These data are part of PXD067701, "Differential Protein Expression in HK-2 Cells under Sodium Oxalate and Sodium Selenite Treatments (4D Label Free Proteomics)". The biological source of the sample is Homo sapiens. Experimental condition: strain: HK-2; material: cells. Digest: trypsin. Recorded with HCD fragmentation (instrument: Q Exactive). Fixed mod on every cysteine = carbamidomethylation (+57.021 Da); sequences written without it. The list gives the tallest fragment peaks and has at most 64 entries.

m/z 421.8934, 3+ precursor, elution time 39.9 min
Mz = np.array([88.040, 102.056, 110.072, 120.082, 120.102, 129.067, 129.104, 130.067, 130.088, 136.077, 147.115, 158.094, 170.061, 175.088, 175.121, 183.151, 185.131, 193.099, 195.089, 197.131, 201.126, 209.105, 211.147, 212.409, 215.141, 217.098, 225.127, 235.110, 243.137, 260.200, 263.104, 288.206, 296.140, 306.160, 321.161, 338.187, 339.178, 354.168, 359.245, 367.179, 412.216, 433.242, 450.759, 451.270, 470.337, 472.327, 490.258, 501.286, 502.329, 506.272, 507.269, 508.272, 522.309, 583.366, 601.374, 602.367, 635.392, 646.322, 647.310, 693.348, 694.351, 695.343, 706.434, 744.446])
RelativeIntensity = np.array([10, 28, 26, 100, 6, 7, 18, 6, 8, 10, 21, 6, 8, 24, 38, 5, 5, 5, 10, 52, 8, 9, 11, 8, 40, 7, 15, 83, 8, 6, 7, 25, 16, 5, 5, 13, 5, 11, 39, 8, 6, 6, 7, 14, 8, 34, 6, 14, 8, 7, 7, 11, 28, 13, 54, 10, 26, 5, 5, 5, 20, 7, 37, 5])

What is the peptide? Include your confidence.
1) DFTGHALALYR, probability 99%

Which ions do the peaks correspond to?
175.121 y1, 338.187 y2, 451.270 y3, 522.309 y4, 635.392 y5, 706.434 y6, 450.759 y8^2, 501.286 y9^2, 263.104 b2, 158.094 y1-NH3, 321.161 y2-NH3, 88.040 a1, 235.110 a2, 296.140 int TGH, 367.179 int TGHA, 110.072 imm H, 120.082 imm F, 136.077 imm Y

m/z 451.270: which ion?
The identity of the m/z 451.270 peak is y3: the last 3 residues (LYR), charge 1+.